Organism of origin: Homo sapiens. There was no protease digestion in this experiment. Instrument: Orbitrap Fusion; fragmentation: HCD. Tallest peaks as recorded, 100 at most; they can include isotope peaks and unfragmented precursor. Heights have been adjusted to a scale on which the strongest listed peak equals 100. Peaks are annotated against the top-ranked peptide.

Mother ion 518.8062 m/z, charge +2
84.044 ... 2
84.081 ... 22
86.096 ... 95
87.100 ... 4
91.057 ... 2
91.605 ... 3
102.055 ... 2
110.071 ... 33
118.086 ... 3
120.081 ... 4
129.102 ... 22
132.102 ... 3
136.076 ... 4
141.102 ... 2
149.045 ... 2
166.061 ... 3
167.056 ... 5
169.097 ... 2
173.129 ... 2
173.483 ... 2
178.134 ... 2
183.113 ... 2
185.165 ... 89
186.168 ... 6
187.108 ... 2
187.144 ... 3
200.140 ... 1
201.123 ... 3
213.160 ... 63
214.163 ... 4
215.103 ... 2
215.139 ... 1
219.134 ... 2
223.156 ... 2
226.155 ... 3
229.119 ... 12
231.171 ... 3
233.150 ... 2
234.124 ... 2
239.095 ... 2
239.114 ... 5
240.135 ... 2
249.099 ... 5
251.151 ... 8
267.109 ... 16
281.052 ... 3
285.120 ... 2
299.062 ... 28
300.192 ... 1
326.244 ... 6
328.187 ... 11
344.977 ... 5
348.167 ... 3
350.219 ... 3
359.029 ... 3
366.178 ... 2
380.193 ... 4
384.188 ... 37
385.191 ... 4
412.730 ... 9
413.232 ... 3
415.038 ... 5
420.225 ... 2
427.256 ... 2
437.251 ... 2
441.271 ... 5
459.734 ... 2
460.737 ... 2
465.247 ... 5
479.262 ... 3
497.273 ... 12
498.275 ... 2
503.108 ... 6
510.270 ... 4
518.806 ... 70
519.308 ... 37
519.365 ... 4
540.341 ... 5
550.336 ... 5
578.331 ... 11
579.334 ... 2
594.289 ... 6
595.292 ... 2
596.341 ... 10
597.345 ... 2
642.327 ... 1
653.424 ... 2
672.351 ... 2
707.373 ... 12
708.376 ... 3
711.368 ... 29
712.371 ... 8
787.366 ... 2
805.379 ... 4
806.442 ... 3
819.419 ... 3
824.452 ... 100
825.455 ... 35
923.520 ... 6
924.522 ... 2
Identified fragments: {"118.086": "y1 +V", "384.188": "y3 +HE", "497.273": "y4 +I", "596.341": "y5 +V", "711.368": "y6 +D", "824.452": "y7 +I", "412.730": "y7++", "923.520": "y8 +V", "213.160": "b2 +LV", "326.244": "b3 +I", "441.271": "b4 +D", "540.341": "b5 +V", "653.424": "b6 +I", "229.119": "y2-H2O", "366.178": "y3-H2O", "479.262": "y4-H2O", "240.135": "y4-H2O++", "578.331": "y5-H2O", "806.442": "y7-H2O", "185.165": "a2", "518.806": "parent++", "187.108": "internal DV-CO", "215.103": "internal DV", "223.156": "internal IH-CO", "239.114": "internal HE-CO", "249.099": "internal HE-H2O", "251.151": "internal IH", "267.109": "internal HE", "328.187": "internal VID", "350.219": "internal VIH", "380.193": "internal IHE", "427.256": "internal VIDV", "465.247": "internal DVIH", "84.044": "immonium E-H2O", "86.096": "immonium L/I", "102.055": "immonium E", "110.071": "immonium H", "87.100": "immonium L/I isotope", "186.168": "a2 isotope", "214.163": "b2 isotope", "385.191": "y3 isotope", "413.232": "y7++ isotope", "498.275": "y4 isotope", "519.308": "parent++ isotope", "579.334": "y5-H2O isotope", "597.345": "y5 isotope", "712.371": "y6 isotope", "825.455": "y7 isotope", "924.522": "y8 isotope"}
Call: LVIDVIHEV
Confidence: 99%
Alternative assignments: none in contention
Theoretical neutral mass: 1035.5964 Da
Mass error: +1.3 ppm
Matched intensity: 79%
Bonds covered: 7 of 8
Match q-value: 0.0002
Species: Homo sapiens
Residues whose order the peaks leave open: H7-E8